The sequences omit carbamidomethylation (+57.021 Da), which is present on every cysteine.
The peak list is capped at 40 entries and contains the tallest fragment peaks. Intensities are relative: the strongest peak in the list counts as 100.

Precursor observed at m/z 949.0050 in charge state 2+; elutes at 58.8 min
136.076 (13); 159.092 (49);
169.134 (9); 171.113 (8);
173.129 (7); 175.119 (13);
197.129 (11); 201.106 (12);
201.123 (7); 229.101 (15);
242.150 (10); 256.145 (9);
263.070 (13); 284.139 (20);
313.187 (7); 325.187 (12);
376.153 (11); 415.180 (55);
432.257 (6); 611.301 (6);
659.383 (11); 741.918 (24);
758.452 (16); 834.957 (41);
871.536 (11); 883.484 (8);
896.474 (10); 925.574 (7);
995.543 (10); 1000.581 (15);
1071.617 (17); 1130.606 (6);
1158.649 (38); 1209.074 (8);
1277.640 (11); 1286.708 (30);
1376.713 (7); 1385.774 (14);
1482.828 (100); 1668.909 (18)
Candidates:
- MPWPVQSAEIVNLSAVR (prob. 99%)
Calculated monoisotopic mass: 1895.9928 Da; Precursor error: +1.4 ppm; Share of listed intensity explained: 84%; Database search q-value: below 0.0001; Order not shown by the fragments: N12-L13, S14-V16
Identified fragments:
ion	m/z
y1	175.119
y4	432.257
y6	659.383
y7	758.452
y8	871.536
y9	1000.581
y10	1071.617
y11	1158.649
y12	1286.708
y13	1385.774
y14	1482.828
y14(2+)	741.918
y15	1668.909
y15(2+)	834.957
y16(2+)	883.484
b2	229.101
b3	415.180
b5	611.301
a2	201.106
PV-CO internal	169.134
AV internal	171.113
LS-CO internal	173.129
PV internal	197.129
LS internal	201.123
PW-CO internal	256.145
PW internal	284.139
PVQ internal	325.187
immonium W	159.092

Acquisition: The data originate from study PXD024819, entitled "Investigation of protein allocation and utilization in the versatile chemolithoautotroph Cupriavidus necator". The sample comes from Cupriavidus necator H16. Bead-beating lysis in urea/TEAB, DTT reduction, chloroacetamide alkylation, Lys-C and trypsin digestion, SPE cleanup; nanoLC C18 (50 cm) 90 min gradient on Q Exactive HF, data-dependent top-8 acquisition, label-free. For digestion, trypsin was used. Instrument: Q Exactive HF; fragmentation: HCD.